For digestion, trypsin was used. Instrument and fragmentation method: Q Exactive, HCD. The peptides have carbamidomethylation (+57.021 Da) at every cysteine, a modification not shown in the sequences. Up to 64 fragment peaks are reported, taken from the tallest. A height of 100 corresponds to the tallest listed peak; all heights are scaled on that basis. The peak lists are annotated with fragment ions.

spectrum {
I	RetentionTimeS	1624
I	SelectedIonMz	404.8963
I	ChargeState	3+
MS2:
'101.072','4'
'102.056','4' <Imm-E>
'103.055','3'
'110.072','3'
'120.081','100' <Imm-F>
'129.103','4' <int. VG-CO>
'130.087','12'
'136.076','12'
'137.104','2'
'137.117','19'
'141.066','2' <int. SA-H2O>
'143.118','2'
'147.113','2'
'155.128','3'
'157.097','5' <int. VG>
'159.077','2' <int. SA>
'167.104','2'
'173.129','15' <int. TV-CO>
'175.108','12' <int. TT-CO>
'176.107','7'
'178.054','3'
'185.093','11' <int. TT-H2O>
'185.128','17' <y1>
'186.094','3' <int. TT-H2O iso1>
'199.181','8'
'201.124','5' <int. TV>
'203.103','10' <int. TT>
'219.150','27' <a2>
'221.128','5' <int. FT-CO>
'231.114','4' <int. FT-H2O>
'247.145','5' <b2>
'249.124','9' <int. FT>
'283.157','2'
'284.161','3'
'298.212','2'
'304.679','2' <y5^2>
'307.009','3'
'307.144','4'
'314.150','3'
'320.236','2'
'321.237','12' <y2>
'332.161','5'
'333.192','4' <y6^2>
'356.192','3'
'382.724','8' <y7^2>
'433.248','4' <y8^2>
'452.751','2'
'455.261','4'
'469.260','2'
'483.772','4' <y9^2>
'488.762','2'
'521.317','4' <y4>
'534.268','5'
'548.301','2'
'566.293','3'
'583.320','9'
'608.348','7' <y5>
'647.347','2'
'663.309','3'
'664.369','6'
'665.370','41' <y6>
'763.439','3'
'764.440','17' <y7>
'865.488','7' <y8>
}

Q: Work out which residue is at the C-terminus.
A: Arginine, R.

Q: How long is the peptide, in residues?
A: Its length is 11 residues.

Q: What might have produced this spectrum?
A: VFTTVGSAEK[Label:13C(6)15N(2)]R[Label:13C(6)15N(4)], probability 0.99

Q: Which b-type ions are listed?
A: b2.

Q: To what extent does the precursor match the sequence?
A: The calculated m/z comes out at 404.8949, for an error of +3.4 ppm.